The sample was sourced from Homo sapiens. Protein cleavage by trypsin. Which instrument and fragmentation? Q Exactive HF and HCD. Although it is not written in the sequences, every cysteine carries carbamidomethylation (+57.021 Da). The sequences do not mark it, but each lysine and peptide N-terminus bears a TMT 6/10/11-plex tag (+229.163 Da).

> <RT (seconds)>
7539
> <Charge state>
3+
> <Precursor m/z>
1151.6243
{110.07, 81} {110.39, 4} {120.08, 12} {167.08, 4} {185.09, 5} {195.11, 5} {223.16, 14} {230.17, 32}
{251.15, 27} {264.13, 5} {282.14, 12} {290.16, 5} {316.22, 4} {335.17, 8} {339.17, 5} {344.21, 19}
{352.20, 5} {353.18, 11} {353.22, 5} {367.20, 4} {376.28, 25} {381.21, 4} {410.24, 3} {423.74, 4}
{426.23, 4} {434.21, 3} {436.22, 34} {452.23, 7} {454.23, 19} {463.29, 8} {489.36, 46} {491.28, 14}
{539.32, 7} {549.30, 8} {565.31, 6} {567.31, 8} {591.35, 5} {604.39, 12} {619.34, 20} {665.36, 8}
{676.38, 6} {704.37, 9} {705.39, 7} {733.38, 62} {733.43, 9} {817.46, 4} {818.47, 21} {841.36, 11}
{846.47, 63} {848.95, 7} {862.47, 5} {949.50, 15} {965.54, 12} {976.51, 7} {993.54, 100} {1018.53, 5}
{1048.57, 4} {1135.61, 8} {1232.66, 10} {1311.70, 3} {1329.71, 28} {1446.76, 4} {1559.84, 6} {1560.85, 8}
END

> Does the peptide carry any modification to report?
None to report.

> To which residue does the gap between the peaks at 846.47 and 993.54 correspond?
Difference 147.07, in line with phenylalanine (F) (residue mass 147.07).

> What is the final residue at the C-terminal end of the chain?
K, lysine.

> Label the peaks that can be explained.
H immonium 110.07, F immonium 120.08, PS-H2O internal 167.08, PS internal 185.09, PP internal 195.11, LH-CO internal 223.16, tag ion 230.17, LH internal 251.15, PPS-H2O internal 264.13, PPS internal 282.14, a1 316.22, b1 344.21, TLH internal 352.20, PPSA internal 353.18, y1 376.28, PPSV internal 381.21, HLSN internal 452.23, PPSAT internal 454.23, a2 463.29, y2 489.36, b2 491.28, PPSATL internal 567.31, a3 591.35, y3 604.39, b3 619.34, y10(2+) 665.36, a4 705.39, b4 733.38, y4 733.43, a5 818.47, b5 846.47, b13(2+) 848.95, y5 862.47, y6 949.50, a6 965.54, b6-NH3 976.51, b6 993.54, y7 1048.57, y8 1135.61, y9 1232.66, y10-H2O 1311.70, y10 1329.71, b11 1446.76, b12 1559.84, b12 isotope 1560.85

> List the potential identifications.
NFQNIFPPSATLHLSNIPPSVSEEDLK, very strong

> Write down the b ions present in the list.
b1, b2, b3, b4, b5, b6, b11, b12 and b13.